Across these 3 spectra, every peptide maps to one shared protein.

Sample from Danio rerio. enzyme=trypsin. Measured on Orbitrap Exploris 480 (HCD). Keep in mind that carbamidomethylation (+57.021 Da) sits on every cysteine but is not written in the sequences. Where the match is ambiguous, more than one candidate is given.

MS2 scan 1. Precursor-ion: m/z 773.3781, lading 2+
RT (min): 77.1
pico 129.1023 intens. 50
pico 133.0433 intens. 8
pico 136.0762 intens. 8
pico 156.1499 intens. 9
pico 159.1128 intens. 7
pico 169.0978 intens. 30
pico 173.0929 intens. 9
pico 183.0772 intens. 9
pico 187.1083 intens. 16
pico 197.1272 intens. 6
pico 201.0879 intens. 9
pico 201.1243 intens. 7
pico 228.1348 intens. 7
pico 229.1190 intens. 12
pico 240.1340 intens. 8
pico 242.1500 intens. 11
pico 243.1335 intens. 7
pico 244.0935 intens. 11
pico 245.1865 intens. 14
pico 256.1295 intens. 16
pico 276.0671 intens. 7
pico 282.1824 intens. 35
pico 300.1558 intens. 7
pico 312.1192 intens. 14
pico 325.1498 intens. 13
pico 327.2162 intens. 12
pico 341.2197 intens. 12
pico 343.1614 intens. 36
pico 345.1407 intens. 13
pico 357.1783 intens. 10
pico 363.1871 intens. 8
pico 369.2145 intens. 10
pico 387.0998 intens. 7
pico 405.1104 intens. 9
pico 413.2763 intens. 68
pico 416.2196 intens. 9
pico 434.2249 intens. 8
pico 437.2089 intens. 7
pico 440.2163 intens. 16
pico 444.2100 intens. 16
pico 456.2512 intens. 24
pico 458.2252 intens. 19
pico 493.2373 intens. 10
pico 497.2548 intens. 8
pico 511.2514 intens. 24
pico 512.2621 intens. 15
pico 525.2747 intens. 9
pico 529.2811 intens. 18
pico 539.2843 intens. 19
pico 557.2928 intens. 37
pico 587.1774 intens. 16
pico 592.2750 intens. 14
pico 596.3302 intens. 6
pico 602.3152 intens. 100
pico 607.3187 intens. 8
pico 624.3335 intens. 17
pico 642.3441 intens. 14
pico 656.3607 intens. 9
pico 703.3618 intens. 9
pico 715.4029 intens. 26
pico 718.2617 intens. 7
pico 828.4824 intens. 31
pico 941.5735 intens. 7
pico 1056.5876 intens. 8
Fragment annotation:
m/z 129.1023: y1-H2O+
m/z 133.0433: Imm-C(cam)
m/z 173.0929: a2+
m/z 183.0772: b2-H2O+
m/z 201.0879: b2+
m/z 240.1340: internal-PAA
m/z 282.1824: internal-IPA
m/z 312.1192: b3-H2O+
m/z 363.1871: y3+
m/z 387.0998: internal-ECD-H2O
m/z 405.1104: internal-ECD
m/z 416.2196: y4-H2O+
m/z 434.2249: y4+
m/z 587.1774: b5-H2O+
m/z 602.3152: y6+
m/z 715.4029: y7+
m/z 718.2617: b6+
m/z 828.4824: y8+
m/z 941.5735: y9+
m/z 1056.5876: y10+
Best candidate: EAECDILIPAASEK
Probability: 99%
Close rivals: none in contention

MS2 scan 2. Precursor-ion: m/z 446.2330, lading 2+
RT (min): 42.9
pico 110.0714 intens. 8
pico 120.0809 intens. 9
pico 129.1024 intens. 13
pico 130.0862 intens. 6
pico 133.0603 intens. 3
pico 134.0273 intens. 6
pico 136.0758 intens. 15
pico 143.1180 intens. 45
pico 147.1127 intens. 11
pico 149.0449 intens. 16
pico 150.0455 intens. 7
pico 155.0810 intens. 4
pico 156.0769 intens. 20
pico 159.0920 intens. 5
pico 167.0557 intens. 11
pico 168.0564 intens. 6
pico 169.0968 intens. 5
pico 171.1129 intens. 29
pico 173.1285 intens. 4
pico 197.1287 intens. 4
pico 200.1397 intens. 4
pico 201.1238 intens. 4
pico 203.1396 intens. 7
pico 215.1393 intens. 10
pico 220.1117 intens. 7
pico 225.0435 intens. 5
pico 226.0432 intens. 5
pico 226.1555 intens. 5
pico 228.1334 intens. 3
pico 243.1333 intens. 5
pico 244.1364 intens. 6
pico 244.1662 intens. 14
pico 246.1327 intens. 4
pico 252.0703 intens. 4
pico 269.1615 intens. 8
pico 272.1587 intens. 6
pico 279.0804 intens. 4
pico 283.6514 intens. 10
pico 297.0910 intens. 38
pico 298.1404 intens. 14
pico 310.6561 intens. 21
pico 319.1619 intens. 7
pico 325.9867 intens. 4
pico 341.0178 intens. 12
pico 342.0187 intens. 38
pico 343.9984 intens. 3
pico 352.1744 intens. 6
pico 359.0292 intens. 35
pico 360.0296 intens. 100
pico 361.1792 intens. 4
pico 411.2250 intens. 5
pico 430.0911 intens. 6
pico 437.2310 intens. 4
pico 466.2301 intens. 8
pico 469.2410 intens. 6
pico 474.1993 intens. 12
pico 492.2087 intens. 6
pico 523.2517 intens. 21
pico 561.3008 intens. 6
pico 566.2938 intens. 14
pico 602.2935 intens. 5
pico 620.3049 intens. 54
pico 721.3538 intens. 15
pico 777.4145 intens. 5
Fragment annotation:
m/z 120.0809: Imm-F
m/z 129.1024: y1-H2O+
m/z 130.0862: y1-NH3+
m/z 143.1180: a2+
m/z 147.1127: y1+
m/z 171.1129: b2+
m/z 244.1662: a3+
m/z 272.1587: b3+
m/z 310.6561: y6++
m/z 319.1619: y3+
m/z 352.1744: y7-H2O++
m/z 361.1792: y7++
m/z 437.2310: precursor-H2O++
m/z 466.2301: y4+
m/z 474.1993: internal-PGFGD
m/z 523.2517: y5+
m/z 602.2935: y6-H2O+
m/z 620.3049: y6+
m/z 721.3538: y7+
Best candidate: GLTPGFGDK
Probability: 99%
Close rivals: none in contention

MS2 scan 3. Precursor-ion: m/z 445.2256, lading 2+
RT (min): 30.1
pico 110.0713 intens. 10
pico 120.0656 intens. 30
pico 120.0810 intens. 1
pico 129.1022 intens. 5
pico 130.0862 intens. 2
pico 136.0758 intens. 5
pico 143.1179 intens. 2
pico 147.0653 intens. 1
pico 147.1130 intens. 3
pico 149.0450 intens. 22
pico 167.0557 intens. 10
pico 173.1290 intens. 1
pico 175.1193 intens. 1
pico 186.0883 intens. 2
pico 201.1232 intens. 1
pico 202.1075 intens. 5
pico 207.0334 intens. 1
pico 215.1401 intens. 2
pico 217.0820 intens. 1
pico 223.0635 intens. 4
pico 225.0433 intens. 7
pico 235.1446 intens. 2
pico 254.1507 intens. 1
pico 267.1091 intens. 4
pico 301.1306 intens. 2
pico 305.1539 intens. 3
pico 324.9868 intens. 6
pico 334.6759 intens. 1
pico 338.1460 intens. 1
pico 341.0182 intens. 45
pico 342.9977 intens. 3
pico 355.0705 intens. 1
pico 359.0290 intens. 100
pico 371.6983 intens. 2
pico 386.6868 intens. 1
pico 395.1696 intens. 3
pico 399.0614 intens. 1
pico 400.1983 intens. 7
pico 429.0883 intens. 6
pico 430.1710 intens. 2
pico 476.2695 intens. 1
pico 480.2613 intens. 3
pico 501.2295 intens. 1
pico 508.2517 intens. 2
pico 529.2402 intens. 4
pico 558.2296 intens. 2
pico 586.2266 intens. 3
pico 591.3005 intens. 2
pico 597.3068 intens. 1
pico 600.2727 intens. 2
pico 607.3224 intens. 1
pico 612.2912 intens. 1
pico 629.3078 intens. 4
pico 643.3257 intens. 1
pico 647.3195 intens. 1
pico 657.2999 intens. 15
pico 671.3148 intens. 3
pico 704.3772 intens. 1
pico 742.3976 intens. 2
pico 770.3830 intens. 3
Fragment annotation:
m/z 110.0713: Imm-H
m/z 120.0656: y1+
m/z 136.0758: Imm-Y
m/z 215.1401: y2-H2O+
m/z 235.1446: a2+
m/z 305.1539: y6-H2O++
m/z 338.1460: internal-HEA
m/z 386.6868: y7-H2O++
m/z 395.1696: internal-HEAG
m/z 400.1983: b3+
m/z 430.1710: internal-YHE
m/z 529.2402: b4+
m/z 600.2727: b5+
m/z 629.3078: a6+
m/z 657.2999: b6+
m/z 770.3830: b7+
Best candidate: VYHEAGLT
Probability: 95%
Close rivals: none in contention

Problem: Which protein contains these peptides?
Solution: Glutamate dehydrogenase 1, mitochondrial (glud1a, Q6NZ29).

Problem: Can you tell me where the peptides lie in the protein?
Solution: GLTPGFGDK (280-288), EAECDILIPAASEK (359-372), VYHEAGLT (535-542).

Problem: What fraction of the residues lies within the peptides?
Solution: Coverage: 31 of 544 residues, 6%.